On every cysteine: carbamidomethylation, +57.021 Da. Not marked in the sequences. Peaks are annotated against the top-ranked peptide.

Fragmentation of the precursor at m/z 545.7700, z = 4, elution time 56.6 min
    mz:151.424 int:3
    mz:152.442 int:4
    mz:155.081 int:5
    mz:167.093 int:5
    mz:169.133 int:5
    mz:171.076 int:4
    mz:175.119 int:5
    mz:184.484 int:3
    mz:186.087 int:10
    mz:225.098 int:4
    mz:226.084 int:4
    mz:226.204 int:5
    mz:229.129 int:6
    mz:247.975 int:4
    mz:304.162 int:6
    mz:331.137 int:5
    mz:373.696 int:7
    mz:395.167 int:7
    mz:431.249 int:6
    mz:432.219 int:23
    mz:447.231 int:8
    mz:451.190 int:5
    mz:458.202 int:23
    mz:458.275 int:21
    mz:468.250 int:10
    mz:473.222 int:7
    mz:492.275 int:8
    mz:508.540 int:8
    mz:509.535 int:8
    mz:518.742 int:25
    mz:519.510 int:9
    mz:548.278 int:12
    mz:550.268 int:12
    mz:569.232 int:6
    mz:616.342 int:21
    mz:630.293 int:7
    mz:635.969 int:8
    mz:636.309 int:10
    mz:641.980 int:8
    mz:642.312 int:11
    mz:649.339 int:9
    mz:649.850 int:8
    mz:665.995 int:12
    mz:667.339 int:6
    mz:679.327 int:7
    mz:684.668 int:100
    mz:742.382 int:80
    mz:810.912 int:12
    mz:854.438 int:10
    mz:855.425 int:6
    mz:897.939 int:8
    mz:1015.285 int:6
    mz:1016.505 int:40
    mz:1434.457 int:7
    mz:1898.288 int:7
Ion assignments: 175.119 is y1, 186.087 is b3, 225.098 is int SH, 304.162 is y2, 432.219 is y3, 616.342 is y5, 641.980 is y17^3, 642.312 is y17^3 isotope, 684.668 is y19^3, 742.382 is y13^2, 810.912 is y14^2, 897.939 is y16^2, 1016.505 is y9
Peptide: GAGAESSHPVRN[Deamidated]AQSNALQER, probability 0.30; alternatively GAGAESSHPVRNAQ[Deamidated]SNALQER, probability 0.30; alternatively GAGAESSHPVRNAQSN[Deamidated]ALQER, probability 0.25
From protein: Cation-independent mannose-6-phosphate receptor (IGF2R, P11717)
Organism: Homo sapiens

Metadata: Sample species: Homo sapiens. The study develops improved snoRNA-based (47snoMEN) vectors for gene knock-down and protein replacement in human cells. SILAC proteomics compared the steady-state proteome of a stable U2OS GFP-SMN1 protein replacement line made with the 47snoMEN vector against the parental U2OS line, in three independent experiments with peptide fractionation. Conditions of this sample: strain: U2OS; material: whole cell lysate; method: SILAC (light vs heavy arginine), Q Exactive Top10 DDA. The protease here was trypsin. Method used for fragmentation: HCD.